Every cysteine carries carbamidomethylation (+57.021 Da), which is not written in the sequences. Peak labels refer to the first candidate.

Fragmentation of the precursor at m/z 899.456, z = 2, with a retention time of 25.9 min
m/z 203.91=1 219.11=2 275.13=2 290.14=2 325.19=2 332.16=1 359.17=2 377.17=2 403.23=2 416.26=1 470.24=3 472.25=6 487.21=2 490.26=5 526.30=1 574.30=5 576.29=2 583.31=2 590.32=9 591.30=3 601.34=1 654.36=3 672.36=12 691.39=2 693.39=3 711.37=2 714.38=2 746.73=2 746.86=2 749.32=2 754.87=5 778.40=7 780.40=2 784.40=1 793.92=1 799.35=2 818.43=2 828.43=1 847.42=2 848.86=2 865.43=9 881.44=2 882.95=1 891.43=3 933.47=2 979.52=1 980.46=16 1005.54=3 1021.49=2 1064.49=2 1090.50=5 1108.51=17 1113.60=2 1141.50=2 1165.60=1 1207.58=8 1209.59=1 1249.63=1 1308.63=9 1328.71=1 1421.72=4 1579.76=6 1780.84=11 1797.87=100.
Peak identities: 1797.87 p, 1108.51 y10, 980.46 y9, 672.36 b7-18, 865.43 y8, 590.32 y5, 1308.63 y12, 1207.58 y11, 778.40 y7, 1579.76 y15, 472.25 b5-18, 1090.50 b11-17, 490.26 b5, 754.87 y14^2+, 1421.72 y13, 591.30 b6, 711.37 y13^2+, 377.17 b4, 847.42 y8-18, 359.17 b4-18, 818.43 b8, 933.47 b9, 219.11 b2, 416.26 y3
Proposed sequence: AFASITVQDSSTSSLQR
Conf.: high, 90%
Alternative assignments: -
Matched intensity: 73%
Protein match: EDC4-like protein pdc1 beta-propeller domain-containing protein (PDIGIT_LOCUS6962, A0A9W4UDB8)
Taxon: Periconia digitata
Observed mass: 1796.897 Da
Order not shown by the fragments: A1-F2, S11-T12, L15-R17

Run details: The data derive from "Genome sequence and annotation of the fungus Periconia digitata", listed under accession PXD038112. Taxon: Periconia digitata. Conditions of this sample: strain: Y3 (CNCM I-4278); material: mycelium. Enzymatic digestion was performed using trypsin. Instrument for these spectra: timsTOF Pro.